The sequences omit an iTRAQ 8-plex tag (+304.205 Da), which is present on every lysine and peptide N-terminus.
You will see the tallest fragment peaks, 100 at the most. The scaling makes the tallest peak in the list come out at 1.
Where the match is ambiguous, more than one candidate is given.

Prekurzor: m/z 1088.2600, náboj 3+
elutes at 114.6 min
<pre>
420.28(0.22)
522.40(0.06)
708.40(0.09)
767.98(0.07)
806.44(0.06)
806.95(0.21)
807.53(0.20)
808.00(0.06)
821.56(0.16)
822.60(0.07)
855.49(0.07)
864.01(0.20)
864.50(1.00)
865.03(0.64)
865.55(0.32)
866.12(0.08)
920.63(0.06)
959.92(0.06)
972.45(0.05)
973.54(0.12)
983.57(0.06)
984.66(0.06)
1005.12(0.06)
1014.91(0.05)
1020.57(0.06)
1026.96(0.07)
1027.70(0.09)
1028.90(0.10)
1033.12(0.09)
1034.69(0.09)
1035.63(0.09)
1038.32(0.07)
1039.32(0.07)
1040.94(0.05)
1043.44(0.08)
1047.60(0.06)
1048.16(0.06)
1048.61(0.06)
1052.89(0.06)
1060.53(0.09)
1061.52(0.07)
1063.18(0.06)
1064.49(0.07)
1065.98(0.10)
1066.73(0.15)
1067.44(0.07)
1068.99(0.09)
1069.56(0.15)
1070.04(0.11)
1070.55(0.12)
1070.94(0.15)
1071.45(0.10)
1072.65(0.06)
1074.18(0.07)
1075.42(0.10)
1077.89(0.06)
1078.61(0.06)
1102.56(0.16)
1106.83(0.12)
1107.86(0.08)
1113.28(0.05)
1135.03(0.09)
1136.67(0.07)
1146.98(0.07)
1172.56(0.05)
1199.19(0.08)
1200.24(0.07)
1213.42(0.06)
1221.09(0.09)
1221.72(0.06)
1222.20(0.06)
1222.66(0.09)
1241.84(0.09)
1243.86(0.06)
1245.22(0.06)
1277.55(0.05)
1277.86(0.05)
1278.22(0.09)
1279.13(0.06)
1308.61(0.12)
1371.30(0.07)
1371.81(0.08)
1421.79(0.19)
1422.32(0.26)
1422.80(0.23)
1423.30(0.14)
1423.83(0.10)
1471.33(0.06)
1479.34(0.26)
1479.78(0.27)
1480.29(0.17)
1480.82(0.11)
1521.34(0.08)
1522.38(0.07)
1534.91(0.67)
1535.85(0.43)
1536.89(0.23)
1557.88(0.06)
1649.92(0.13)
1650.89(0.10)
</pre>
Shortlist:
1) N[Deamidated]GFIQSLKDDPSQSTNVLGEAK as its M+1 isotope: 0.70
2) N[Deamidated]GFIQSLKDDPSQSTN[Deamidated]VLGEAK: 0.05
Ion assignments (first sequence):
  864.50 b10^2
  1534.91 y12
  1535.85 y12 13C
  420.28 b1
  806.95 b9^2
  1421.79 y21^2
  821.56 y5
  1649.92 y13
  1650.89 y13 13C
  1034.69 y7
  708.40 y4
  1222.66 y9
  1221.09 b17^2
  1199.19 y17^2
  822.60 y5 13C
  767.98 y12^2
  920.63 y6
  1048.61 b7-17
  1020.57 b13^2
  522.40 y2
  1047.60 b7-18
  1277.86 b18^2

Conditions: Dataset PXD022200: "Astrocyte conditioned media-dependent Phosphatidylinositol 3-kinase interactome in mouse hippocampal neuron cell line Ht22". Source species: Mus musculus. Sample conditions: strain: Ht22; material: cells; extract: PI3K p85 immunoprecipitate; mixed channels: astrocyte conditioned media x3, cell-free media x3, blocking-peptide negative control. Protease for the digest: trypsin. MS/MS on Orbitrap Fusion, fragmentation by CID. Expect fragment mass errors of up to 0.5 m/z.